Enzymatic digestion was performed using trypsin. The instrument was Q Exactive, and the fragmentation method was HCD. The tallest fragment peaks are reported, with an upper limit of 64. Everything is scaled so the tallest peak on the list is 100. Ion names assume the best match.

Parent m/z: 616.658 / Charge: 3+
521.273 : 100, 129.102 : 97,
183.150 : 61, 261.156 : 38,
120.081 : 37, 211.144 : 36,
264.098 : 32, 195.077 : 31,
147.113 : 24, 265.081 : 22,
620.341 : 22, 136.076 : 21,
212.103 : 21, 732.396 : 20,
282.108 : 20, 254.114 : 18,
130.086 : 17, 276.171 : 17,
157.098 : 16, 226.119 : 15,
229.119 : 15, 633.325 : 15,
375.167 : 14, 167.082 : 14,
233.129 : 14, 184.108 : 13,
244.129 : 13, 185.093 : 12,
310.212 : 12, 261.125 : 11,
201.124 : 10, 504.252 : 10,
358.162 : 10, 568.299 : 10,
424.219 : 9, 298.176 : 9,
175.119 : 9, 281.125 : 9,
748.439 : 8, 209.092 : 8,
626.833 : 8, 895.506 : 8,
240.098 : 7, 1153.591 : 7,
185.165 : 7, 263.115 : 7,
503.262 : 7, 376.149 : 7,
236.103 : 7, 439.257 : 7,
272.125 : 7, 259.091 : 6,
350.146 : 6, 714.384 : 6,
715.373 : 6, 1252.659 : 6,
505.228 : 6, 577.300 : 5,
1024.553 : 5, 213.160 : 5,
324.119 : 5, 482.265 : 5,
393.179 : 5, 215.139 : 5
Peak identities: 147.11 (y1 +K); 261.16 (y2 +N); 424.22 (y3 +Y); 521.27 (y4 +P); 620.34 (y5 +V); 748.44 (y6 +K); 895.51 (y7 +F); 1024.55 (y8 +E); 1153.59 (y9 +E); 577.30 (y9^2); 1252.66 (y10 +V); 626.83 (y10^2); 212.10 (b2 +NP); 129.10 (y1-H2O); 130.09 (y1-NH3); 244.13 (y2-NH3); 503.26 (y4-H2O); 568.30 (y9-H2O^2); 195.08 (b2-NH3); 281.13 (b3-H2O); 282.11 (b3-NH3); 184.11 (a2); 157.10 (int(PS-CO)); 167.08 (int(PS-H2O)); 183.15 (int(PI-CO)); 185.09 (int(PS)); 185.17 (int(IV-CO)); 201.12 (int(VE-CO)); 211.14 (int(PI)); 213.16 (int(IV)); 229.12 (int(VE)); 233.13 (int(PY-CO)); 254.11 (int(PSS-H2O)); 259.09 (int(EE)); 261.13 (int(PY)); 272.13 (int(PSS)); 276.17 (int(FK)); 298.18 (int(SPI)); 310.21 (int(PIV)); 358.16 (int(VEE)); 375.17 (int(PYN)); 439.26 (int(PIVE)); 482.27 (int(PSSPI)); 505.23 (int(VEEF)); 120.08 (imm. F); 136.08 (imm. Y)
Best candidate: NPSSPIVEEFKVPYNK (near certain)
Mods: none
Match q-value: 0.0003
Measured neutral mass: 1846.952 Da